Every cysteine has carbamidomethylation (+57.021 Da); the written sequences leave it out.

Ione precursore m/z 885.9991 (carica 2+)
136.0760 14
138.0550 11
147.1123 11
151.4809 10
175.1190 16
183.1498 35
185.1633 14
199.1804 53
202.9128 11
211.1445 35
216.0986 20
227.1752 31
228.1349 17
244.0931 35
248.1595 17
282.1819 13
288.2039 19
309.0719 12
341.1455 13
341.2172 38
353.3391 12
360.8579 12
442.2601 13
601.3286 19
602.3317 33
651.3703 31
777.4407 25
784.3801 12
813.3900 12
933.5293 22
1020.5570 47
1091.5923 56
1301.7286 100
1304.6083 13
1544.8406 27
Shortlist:
  LINEPLASGVSLETVTK (0.99)
Modifications: none; Precursor error: +3.5 ppm; Bonds covered: 9 of 16; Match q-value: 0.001; Termini: one end was not made by the enzyme
Peak labels:
mz,ion
147.11,y1
183.15,PL-CO internal
199.18,a2
211.14,PL internal
216.10,ASG internal
227.18,b2
228.13,IN internal
244.09,NE internal
248.16,y2
282.18,PLA internal
341.15,NEP internal
341.22,b3
651.37,y13^2+
777.44,y7
933.53,y9
1020.56,y10
1091.59,y11
1301.73,y13

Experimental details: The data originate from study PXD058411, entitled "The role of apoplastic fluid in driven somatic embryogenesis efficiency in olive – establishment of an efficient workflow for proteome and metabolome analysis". Sample from Olea europaea subsp. europaea. Experimental condition: strain: cultivar Galega vulgar, embryogenic line; material: conditioned culture medium (secretome). The peptides result from digestion with trypsin. Measurements were performed with Orbitrap Exploris 240 as the instrument.